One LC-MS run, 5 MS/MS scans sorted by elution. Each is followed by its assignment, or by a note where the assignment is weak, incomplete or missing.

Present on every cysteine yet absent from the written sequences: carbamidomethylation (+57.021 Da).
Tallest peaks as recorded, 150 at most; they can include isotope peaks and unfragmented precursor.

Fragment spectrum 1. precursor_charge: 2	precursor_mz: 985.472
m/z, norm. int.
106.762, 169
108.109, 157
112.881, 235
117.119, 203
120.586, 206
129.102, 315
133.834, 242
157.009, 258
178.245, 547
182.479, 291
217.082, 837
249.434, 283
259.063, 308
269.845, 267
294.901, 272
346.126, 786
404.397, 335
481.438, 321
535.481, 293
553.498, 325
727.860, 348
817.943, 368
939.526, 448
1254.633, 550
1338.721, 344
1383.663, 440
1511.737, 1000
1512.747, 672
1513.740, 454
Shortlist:
  TDELGAEEGEPRPADIE[Methyl]K	unlikely
  TDELGAEEGEPRPAD[Methyl]IEK	unlikely
These differ only in where the modification sits.
Peak annotations, assuming the first: 129.102 y1-H2O | 217.082 b2 | 346.126 b3 | 727.860 y13++ | 939.526 y8 | 1254.633 y11 | 1383.663 y12 | 1511.737 y14 | 1512.747 y14 isotope | 1513.740 y14 2nd isotope

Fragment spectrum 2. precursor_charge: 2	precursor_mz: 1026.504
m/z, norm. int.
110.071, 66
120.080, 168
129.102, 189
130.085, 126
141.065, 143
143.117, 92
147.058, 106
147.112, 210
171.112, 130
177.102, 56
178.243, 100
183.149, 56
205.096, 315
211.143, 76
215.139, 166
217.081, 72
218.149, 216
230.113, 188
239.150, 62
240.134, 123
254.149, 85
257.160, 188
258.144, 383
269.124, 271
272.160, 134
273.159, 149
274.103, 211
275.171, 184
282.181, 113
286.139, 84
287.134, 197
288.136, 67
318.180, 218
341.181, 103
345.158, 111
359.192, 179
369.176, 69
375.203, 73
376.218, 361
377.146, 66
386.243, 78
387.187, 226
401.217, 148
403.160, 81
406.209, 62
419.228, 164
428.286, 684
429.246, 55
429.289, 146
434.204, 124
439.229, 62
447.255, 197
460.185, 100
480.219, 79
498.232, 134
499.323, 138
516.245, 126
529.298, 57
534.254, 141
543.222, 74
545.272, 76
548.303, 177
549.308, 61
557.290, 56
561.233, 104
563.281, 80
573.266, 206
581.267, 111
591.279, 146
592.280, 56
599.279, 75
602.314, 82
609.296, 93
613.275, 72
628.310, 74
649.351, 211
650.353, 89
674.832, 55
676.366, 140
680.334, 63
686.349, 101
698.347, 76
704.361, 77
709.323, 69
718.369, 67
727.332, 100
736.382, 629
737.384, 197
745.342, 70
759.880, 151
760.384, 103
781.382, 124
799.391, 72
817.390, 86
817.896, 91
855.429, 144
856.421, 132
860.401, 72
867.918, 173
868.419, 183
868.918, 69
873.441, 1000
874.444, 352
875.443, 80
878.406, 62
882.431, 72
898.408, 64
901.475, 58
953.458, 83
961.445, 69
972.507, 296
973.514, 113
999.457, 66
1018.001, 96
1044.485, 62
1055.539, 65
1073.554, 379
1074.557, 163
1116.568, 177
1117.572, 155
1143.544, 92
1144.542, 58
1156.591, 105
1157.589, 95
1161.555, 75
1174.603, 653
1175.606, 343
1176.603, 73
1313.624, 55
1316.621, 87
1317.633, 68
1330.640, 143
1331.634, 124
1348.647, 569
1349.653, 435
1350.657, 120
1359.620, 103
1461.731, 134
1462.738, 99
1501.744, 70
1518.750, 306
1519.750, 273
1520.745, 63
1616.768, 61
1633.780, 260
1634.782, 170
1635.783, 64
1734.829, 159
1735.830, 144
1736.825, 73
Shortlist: unidentified

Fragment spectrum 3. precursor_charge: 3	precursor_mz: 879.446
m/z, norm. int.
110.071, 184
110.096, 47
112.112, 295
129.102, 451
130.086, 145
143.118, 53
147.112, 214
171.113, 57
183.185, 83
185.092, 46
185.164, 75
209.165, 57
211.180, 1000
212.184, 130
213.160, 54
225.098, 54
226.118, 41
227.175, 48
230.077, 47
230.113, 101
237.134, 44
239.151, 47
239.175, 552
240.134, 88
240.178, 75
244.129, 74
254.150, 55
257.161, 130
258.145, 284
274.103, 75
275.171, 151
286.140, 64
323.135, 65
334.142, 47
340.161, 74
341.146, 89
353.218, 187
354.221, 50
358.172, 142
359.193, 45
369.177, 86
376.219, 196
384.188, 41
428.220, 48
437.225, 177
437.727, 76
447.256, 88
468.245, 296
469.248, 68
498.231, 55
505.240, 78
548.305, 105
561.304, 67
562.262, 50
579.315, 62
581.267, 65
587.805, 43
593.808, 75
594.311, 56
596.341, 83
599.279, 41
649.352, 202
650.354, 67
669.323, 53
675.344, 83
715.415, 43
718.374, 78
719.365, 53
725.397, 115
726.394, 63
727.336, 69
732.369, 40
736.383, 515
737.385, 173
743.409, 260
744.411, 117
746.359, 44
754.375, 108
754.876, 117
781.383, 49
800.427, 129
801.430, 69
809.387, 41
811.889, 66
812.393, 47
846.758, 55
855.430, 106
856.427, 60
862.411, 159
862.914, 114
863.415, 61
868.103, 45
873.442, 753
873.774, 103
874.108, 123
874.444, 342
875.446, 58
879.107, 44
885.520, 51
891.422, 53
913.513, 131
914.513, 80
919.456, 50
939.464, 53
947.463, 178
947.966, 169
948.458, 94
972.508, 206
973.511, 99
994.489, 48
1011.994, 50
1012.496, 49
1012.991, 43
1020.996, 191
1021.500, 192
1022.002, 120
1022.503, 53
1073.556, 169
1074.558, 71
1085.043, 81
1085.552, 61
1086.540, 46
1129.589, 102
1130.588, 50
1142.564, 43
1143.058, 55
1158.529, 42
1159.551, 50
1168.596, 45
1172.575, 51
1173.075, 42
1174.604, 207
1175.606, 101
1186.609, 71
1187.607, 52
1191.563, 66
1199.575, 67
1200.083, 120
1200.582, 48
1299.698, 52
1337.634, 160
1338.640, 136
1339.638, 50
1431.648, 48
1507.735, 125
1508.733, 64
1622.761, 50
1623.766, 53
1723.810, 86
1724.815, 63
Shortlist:
  [Acetyl]-VLNDKFGITDGLM[Oxidation]TTVHSTTATQK	likely
  VLNDK[Acetyl]FGITDGLM[Oxidation]TTVHSTTATQK	unlikely
These differ only in where the modification sits.
Peak annotations, assuming the first: 110.071 H immonium | 129.102 y1-H2O | 130.086 y1-NH3 | 147.112 y1 | 227.175 a2 | 257.161 y2-H2O | 258.145 y2-NH3 | 274.103 int(TDG) | 275.171 y2 | 286.140 int(DGL) | 358.172 int(NDK) | 359.193 y3-NH3 | 376.219 y3 | 428.220 y8-H2O++ | 437.225 y8++ | 437.727 y8++ isotope | 447.256 y4 | 505.240 int(NDKF) | 548.305 y5 | 587.805 y11++ | 649.352 y6 | 650.354 y6 isotope | 718.374 y7-H2O | 736.383 y7 | 737.385 y7 isotope | 855.430 y8-H2O | 856.427 y8-H2O isotope | 873.442 y8 | 874.444 y8 isotope | 875.446 y8 2nd isotope | 939.464 y18++ | 972.508 y9 | 973.511 y9 isotope | 994.489 b18++ | 1073.556 y10 | 1074.558 y10 isotope | 1172.575 b22-H2O++ | 1173.075 b22-H2O++ isotope | 1174.604 y11 | 1175.606 y11 isotope

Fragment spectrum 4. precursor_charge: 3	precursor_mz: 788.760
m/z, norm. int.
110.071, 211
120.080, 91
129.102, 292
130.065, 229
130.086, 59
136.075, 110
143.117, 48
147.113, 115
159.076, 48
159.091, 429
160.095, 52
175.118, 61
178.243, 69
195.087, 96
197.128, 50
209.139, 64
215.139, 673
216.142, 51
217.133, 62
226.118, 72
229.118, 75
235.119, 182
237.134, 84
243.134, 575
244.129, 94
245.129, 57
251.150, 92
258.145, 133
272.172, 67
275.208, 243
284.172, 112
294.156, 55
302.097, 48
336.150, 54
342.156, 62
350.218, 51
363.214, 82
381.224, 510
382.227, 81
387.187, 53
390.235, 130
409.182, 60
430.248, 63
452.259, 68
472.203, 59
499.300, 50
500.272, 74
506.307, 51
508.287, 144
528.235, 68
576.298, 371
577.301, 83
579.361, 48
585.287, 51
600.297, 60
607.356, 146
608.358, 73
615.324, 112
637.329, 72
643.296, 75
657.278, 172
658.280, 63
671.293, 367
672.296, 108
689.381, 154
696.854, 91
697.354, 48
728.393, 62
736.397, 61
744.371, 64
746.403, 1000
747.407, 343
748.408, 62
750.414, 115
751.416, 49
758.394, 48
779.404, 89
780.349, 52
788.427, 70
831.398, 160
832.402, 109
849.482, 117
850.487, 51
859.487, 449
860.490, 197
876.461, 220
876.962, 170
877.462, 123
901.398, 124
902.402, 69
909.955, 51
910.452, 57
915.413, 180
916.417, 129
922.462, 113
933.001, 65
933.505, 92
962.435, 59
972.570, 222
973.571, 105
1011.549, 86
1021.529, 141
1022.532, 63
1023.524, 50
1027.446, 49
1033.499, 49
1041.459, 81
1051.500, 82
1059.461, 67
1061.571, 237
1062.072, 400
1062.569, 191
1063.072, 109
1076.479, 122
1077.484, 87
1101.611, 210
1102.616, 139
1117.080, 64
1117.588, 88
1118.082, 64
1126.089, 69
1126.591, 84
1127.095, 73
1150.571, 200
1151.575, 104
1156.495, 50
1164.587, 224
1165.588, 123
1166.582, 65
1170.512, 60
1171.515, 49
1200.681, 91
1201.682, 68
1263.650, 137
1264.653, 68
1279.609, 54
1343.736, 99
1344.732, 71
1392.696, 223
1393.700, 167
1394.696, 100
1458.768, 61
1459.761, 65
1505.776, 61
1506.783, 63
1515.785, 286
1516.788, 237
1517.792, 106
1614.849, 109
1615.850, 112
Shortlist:
  IETGVIHVGDE[Methyl]VELLGLGEDKK	probable
PTMs: methylation on E11; Bond coverage: 18 of 21; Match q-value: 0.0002
Peak annotations: 110.071 H immonium | 129.102 y1-H2O | 130.086 y1-NH3 | 147.113 y1 | 159.076 int(TG) | 209.139 int(HV-CO) | 215.139 a2 | 216.142 a2 isotope | 229.118 int(VE) | 237.134 int(HV) | 243.134 b2 | 244.129 int(DK) | 251.150 int(IH) | 258.145 int(TGV) | 275.208 y2 | 294.156 int(HVG) | 302.097 int(GED) | 350.218 int(VIH) | 387.187 int(ETGV) | 390.235 y3 | 409.182 int(HVGD) | 430.248 y8++ | 500.272 b5 | 576.298 y5 | 577.301 y5 isotope | 689.381 y6 | 696.854 b13++ | 697.354 b13++ isotope | 728.393 y7-H2O | 746.403 y7 | 747.407 y7 isotope | 748.408 y7 2nd isotope | 750.414 b7 | 751.416 b7 isotope | 758.394 y14++ | 849.482 b8 | 850.487 b8 isotope | 859.487 y8 | 860.490 y8 isotope | 876.461 y16++ | 876.962 y16++ isotope | 877.462 y16++ 2nd isotope | 933.001 y17++ | 933.505 y17++ isotope | 972.570 y9 | 973.571 y9 isotope | 1021.529 b10 | 1022.532 b10 isotope | 1061.571 y20++ | 1062.072 y20++ isotope | 1062.569 y20++ 2nd isotope | 1063.072 y20++ 3rd isotope | 1101.611 y10 | 1102.616 y10 isotope | 1117.080 y21-H2O++ | 1117.588 y21-H2O++ isotope | 1118.082 y21-H2O++ 2nd isotope | 1126.089 y21++ | 1126.591 y21++ isotope | 1127.095 y21++ 2nd isotope | 1164.587 b11 | 1165.588 b11 isotope | 1166.582 b11 2nd isotope | 1200.681 y11 | 1201.682 y11 isotope | 1263.650 b12 | 1264.653 b12 isotope | 1343.736 y12 | 1344.732 y12 isotope | 1392.696 b13 | 1393.700 b13 isotope | 1394.696 b13 2nd isotope | 1458.768 y13 | 1459.761 y13 isotope | 1505.776 b14 | 1506.783 b14 isotope | 1515.785 y14 | 1516.788 y14 isotope | 1517.792 y14 2nd isotope | 1614.849 y15 | 1615.850 y15 isotope

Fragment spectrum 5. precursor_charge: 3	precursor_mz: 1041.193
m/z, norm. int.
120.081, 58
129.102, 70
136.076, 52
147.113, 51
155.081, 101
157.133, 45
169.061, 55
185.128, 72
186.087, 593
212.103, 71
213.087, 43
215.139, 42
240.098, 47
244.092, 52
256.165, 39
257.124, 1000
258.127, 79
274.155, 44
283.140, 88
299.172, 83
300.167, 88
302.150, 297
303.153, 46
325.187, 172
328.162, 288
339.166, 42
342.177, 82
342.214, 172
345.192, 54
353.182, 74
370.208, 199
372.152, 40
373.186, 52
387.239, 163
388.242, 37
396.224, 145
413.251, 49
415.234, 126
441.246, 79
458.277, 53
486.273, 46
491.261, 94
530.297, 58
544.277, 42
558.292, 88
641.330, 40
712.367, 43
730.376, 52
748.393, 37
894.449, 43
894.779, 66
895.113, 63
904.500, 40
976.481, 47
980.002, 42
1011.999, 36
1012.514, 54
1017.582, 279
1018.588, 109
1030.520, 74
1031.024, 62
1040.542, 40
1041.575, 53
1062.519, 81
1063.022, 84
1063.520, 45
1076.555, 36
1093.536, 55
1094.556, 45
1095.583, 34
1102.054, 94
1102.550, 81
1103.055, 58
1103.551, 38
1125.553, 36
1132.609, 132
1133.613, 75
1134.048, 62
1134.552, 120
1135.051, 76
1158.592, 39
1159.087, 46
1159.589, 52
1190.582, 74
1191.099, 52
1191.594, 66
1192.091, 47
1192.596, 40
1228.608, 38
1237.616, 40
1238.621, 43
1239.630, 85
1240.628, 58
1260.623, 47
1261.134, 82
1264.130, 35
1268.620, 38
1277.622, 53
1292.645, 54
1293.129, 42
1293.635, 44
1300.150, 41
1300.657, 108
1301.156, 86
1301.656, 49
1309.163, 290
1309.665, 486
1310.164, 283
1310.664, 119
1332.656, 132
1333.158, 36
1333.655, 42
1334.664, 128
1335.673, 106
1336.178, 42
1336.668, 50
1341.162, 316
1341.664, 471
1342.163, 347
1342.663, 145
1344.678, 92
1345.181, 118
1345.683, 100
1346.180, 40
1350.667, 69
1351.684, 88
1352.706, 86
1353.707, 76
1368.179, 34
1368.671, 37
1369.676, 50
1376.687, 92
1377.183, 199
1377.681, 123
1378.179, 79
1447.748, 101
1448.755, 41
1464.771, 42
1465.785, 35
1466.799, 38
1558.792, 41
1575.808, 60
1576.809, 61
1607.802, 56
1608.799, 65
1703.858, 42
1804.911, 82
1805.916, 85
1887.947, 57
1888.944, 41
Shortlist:
  ANAIAPGFIE[Methyl]TAM[Oxidation]TQQLSDDIRKEWASK	probable
PTMs: methylation on E10 and oxidation on M13; Bond coverage: 22 of 27; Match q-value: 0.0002
Peak annotations: 120.081 F immonium | 129.102 y1-H2O | 147.113 y1 | 155.081 int(PG) | 157.133 int(AI-CO) | 169.061 b2-NH3 | 185.128 int(AI) | 186.087 b2 | 240.098 b3-NH3 | 256.165 int(AIA) | 257.124 b3 | 258.127 b3 isotope | 299.172 int(NAI) | 302.150 int(PGF) | 303.153 int(PGF) isotope | 342.214 a4 | 353.182 b4-NH3 | 370.208 b4 | 373.186 int(APGF) | 413.251 a5 | 415.234 int(PGFI) | 441.246 b5 | 491.261 y4 | 558.292 y9-NH3++ | 748.393 y6 | 894.449 y15-NH3++ | 904.500 y7 | 976.481 y16++ | 980.002 y17-CH4SO++ | 1011.999 y17++ | 1017.582 y8 | 1018.588 y8 isotope | 1030.520 y18-CH4SO++ | 1031.024 y18-CH4SO++ isotope | 1062.519 y18++ | 1063.022 y18++ isotope | 1063.520 y18++ 2nd isotope | 1102.054 y19-CH4SO++ | 1102.550 y19-CH4SO++ isotope | 1103.055 y19-CH4SO++ 2nd isotope | 1103.551 y19-CH4SO++ 3rd isotope | 1132.609 y9 | 1133.613 y9 isotope | 1134.048 y19++ | 1134.552 y19++ isotope | 1135.051 y19++ 2nd isotope | 1158.592 y20-CH4SO++ | 1159.087 y20-CH4SO++ isotope | 1159.589 y20-CH4SO++ 2nd isotope | 1190.582 y20++ | 1264.130 y21++ | 1292.645 y22++ | 1309.163 y23-CH4SO++ | 1309.665 y23-CH4SO++ isotope | 1310.164 y23-CH4SO++ 2nd isotope | 1310.664 y23-CH4SO++ 3rd isotope | 1332.656 y23-NH3++ | 1333.158 y23-NH3++ isotope | 1333.655 y23-NH3++ 2nd isotope | 1334.664 y11 | 1335.673 y11 isotope | 1336.668 y11 2nd isotope | 1341.162 y23++ | 1341.664 y23++ isotope | 1342.163 y23++ 2nd isotope | 1342.663 y23++ 3rd isotope | 1344.678 y24-CH4SO++ | 1345.181 y24-CH4SO++ isotope | 1345.683 y24-CH4SO++ 2nd isotope | 1346.180 y24-CH4SO++ 3rd isotope | 1368.179 y24-NH3++ | 1368.671 y24-NH3++ isotope | 1376.687 y24++ | 1377.183 y24++ isotope | 1377.681 y24++ 2nd isotope | 1378.179 y24++ 3rd isotope | 1447.748 y12 | 1448.755 y12 isotope | 1558.792 y13-NH3 | 1575.808 y13 | 1576.809 y13 isotope | 1703.858 y14 | 1804.911 y15 | 1805.916 y15 isotope | 1887.947 y16-CH4SO | 1888.944 y16-CH4SO isotope

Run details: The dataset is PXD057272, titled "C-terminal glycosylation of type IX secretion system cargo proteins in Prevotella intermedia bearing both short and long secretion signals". Origin (species): Prevotella intermedia ATCC 25611 = DSM 20706. Conditions of this sample: strain: ATCC 25611; medium: brain-heart infusion and tryptic soy broth with hemin, vitamin K and cysteine; time: 24 h growth. The digesting enzyme was trypsin. The instrument in this experiment was Orbitrap Fusion Lumos.